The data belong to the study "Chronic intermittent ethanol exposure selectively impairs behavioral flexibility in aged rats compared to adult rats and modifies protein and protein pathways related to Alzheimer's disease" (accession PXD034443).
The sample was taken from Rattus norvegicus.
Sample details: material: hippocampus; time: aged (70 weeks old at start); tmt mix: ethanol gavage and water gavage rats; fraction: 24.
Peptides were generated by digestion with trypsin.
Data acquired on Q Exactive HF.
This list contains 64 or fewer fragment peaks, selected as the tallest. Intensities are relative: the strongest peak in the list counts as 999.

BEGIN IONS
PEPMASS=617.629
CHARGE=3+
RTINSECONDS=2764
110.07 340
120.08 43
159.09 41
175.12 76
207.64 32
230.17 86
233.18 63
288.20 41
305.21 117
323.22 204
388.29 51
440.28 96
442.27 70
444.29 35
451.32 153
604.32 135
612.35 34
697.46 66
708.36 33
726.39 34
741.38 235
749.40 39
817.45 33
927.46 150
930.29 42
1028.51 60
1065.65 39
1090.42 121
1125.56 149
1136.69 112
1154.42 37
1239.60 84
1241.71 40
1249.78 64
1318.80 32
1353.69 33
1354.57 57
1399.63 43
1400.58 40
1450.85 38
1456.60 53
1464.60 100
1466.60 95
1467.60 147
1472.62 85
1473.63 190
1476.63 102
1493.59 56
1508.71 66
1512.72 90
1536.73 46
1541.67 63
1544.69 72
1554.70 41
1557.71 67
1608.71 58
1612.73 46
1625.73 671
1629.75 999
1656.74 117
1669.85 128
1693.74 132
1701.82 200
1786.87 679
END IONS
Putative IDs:
#1 [+304.2071]-M[+15.9949]C[+57.0215]ASSC[+57.0215]DFVK[+304.2071] with a sodium ion in place of a proton (+21.982 Da) (unlocalised) [doubtful, 35%]
#2 something else [leaning, 65%]
Peaks accounted for:
120.08: imm. F
305.21: tag ion
451.32: y1
697.46: y3
1090.42: b7-CH4SO
1154.42: b7
1239.60: y8
1399.63: y9